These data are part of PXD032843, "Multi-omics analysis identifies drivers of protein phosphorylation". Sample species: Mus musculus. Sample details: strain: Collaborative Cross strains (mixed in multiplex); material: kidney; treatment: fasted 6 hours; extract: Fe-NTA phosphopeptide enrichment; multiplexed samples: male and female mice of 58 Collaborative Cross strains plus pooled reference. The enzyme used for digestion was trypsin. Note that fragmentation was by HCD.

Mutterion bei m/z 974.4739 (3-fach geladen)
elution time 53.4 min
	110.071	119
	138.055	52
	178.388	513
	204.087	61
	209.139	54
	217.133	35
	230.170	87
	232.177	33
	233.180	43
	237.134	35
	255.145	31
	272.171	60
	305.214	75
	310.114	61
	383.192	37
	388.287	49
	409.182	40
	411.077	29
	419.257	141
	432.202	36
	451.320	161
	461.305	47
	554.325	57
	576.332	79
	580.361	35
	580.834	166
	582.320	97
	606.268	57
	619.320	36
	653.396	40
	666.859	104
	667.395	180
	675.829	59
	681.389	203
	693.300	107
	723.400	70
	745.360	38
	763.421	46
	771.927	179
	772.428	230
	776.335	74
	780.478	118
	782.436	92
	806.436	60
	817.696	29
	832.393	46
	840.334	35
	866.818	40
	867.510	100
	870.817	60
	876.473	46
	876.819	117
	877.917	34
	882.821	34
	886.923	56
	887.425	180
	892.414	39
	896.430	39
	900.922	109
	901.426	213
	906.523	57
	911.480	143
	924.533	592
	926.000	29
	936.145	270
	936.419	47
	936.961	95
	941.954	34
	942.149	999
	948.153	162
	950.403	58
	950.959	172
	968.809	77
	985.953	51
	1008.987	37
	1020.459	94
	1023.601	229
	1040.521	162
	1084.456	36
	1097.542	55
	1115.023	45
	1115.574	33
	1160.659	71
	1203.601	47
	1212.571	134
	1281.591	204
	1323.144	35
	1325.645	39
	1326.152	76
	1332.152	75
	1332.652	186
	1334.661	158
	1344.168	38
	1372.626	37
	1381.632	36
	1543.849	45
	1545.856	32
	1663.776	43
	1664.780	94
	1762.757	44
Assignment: [+304.2071]-NYVTEEGDS[+79.9663]PLGDHVGSLSEK[+304.2071] (99%)
Mods: a TMTpro tag on the N-terminus, phosphorylation on S9 and a TMTpro tag on K21 | Precursor mass error: +0.3 ppm | Intensity explained: 44% | Bonds covered: 19 of 20 | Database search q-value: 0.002
Matched peaks: Imm-H 110.071, tag ion 305.214, int GDH 310.114, int PLGD 383.192, int GDHV 409.182, b1 419.257, y1 451.320, a2 554.325, y2 580.361, y8 2+ 580.834, b2 582.320, int PLGDHV 619.320, a3 653.396, y10 2+ 666.859, y3 667.395, b3 681.389, y11 2+ 723.400, y12 2+ 771.927, y12 2+ M+1 772.428, y4 780.478, b4 782.436, y13-H3PO4 2+ 806.436, y5 867.510, b14-H3PO4 2+ 900.922, b14-H3PO4 2+ M+1 901.426, y6-H2O 906.523, b5 911.480, y6 924.533, y7 1023.601, b6 1040.521, b7 1097.542, y8 1160.659, b8 1212.571, b9-H3PO4 1281.591, b13-H3PO4 1663.776